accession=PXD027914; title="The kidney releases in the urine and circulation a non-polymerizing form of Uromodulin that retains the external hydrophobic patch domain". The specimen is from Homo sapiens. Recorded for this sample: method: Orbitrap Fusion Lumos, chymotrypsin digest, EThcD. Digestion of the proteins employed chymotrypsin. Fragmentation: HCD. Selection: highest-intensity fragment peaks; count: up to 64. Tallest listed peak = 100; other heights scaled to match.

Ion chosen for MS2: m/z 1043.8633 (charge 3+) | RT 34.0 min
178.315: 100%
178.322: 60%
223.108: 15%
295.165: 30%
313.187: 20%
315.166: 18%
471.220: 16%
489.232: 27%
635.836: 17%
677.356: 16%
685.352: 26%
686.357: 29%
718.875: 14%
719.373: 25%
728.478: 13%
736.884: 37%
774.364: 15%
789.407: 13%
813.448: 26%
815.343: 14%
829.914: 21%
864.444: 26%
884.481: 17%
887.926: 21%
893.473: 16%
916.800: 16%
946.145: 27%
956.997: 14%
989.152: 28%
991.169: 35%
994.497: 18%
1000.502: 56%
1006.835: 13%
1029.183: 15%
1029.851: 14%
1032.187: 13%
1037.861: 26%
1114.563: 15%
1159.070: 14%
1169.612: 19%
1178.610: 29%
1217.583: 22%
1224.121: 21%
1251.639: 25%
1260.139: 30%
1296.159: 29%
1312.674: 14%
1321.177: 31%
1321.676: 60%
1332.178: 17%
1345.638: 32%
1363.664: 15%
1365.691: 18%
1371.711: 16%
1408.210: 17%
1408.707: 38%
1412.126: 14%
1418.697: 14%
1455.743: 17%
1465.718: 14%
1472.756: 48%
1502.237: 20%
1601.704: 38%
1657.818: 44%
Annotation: 295.165 y2 | 313.187 int PSK | 315.166 b3 | 471.220 b5-H2O | 489.232 b5 | 635.836 b13^2 | 677.356 b14-H2O^2 | 685.352 b7 | 686.357 b14^2 | 736.884 b15^2 | 774.364 y7 | 813.448 b8 | 884.481 b9 | 956.997 b19^2 | 1037.861 prec-H2O^3 | 1114.563 b22^2 | 1159.070 y22^2 | 1169.612 b12 | 1178.610 b23^2 | 1217.583 y11 | 1251.639 b24-NH3^2 | 1260.139 b24^2 | 1312.674 y25-NH3^2 | 1321.177 y25^2 | 1321.676 y25^2+i | 1345.638 y12 | 1365.691 b27-H2O^2 | 1371.711 b14 | 1408.210 y27^2 | 1408.707 y27^2+i | 1455.743 b15-NH3 | 1465.718 y28^2 | 1472.756 b15 | 1657.818 y15
Proposed sequence: KADSSPVKAGVETTTPSKQSNNKYAASSYL
P(correct): 0.99
PTMs: none
Calculated mass: 3128.5626 Da
Intensity explained: 53%
Precursor neutral mass: 3128.568 Da